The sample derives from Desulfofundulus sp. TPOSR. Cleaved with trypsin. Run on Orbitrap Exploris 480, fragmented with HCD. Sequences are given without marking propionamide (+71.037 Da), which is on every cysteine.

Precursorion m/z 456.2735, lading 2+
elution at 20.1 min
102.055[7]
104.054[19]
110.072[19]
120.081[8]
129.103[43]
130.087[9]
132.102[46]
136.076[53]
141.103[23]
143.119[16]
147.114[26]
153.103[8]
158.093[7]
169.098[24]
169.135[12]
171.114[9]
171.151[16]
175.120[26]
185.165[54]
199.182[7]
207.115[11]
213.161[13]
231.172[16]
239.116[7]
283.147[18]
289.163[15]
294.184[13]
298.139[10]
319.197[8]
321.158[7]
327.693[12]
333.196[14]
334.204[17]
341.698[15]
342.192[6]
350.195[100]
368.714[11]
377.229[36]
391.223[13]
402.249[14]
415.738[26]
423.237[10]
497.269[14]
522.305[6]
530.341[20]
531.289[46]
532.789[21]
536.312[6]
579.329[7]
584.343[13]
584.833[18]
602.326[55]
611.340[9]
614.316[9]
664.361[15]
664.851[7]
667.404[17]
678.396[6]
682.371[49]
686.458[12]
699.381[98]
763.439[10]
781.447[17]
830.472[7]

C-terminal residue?
It is arginine (R).

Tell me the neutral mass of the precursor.
It is 910.532 Da, since (m/z − 1.00728) × 2 gives that value.

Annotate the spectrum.
Imm-E at 102.055 | y1-NH3 at 158.093 | y1 at 175.120 | a2 at 185.165 | b2 at 213.161 | y3 at 289.163 | internal-PAE at 298.139 | y7^2 at 350.195 | y4 at 402.249 | y5 at 531.289 | y6 at 602.326 | y7 at 699.381

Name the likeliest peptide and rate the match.
LVPAELGGR
Certainty: 99%